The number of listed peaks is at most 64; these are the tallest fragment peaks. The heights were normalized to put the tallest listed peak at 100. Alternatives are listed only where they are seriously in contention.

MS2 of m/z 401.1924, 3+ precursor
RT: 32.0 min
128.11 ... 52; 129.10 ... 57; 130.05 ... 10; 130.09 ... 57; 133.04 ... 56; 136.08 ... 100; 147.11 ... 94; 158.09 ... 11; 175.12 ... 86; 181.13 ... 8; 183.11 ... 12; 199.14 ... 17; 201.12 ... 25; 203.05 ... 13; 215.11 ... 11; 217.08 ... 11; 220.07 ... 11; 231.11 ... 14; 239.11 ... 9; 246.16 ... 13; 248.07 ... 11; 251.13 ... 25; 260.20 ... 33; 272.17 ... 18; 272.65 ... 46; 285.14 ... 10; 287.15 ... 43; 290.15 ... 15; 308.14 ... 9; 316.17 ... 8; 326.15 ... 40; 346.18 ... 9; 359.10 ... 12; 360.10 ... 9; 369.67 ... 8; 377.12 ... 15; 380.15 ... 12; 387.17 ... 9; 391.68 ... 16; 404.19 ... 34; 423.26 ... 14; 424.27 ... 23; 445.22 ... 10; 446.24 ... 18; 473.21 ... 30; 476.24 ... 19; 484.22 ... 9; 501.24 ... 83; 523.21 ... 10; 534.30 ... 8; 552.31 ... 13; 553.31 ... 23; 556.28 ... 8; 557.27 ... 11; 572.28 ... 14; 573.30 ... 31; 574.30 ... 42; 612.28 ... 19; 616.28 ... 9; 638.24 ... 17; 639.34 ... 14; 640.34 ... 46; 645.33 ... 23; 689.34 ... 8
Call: STHFVEPNDR
How sure: confident, 99%
Close rivals: -
Modified residues: none; Formula: C51H76N16O18; Explained intensity: 25%; Cleavages seen: 7 of 9; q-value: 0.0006; Precursor neutral mass: 1200.555 Da; Residues the ladder does not order: S1-H3
What each peak is: {"158.09": "y1-NH3", "175.12": "y1", "251.13": "y4++", "290.15": "y2", "308.14": "b3-H2O", "326.15": "b3", "387.17": "y3-NH3", "404.19": "y3", "445.22": "a4", "473.21": "b4", "484.22": "y4-NH3", "501.24": "y4", "572.28": "b5", "612.28": "y5-H2O"}

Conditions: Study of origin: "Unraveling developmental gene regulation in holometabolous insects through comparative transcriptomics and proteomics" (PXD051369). The sample was prepared from Bombyx mori. Recorded for this sample: material: whole animal; time: pupa, day 3 post-pupation; stage: pupa. Proteins were cut into peptides with trypsin. Precursors were fragmented using HCD; instrument: Orbitrap Exploris 480.